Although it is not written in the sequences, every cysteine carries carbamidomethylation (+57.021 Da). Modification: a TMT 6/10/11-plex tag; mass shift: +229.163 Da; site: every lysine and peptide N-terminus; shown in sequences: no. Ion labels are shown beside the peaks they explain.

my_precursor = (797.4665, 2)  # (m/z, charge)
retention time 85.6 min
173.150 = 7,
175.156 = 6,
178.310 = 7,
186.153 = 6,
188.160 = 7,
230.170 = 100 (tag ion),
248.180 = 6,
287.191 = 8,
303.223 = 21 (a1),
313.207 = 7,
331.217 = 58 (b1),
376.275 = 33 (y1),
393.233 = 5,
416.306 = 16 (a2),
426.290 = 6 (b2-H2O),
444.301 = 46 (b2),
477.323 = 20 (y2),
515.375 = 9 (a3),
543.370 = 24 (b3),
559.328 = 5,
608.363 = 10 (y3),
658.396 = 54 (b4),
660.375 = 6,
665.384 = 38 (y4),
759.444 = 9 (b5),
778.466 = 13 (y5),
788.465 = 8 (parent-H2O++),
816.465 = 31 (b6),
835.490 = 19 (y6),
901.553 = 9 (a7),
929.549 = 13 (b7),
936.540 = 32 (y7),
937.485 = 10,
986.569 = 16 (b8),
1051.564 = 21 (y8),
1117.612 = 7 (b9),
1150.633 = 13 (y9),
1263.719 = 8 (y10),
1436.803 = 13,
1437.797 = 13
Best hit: TIVDTGIGMTK (50%) / TLVDTGIGMTK (50%)
Mass alone cannot separate the I and L versions.

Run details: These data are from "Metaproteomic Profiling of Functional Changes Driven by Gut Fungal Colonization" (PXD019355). organism=Mus musculus. Gnotobiotic mice were colonized with a bacterial consortium, a fungal consortium, both, or kept germ-free to study how gut fungi change the host proteome. Jejunal tissue was analysed with TMT 6-plex labelling, with several samples mixed in each run. Experimental condition: material: jejunal tissue. The protease here was trypsin. Fragmentation was carried out by HCD, with Orbitrap Fusion Lumos as the instrument.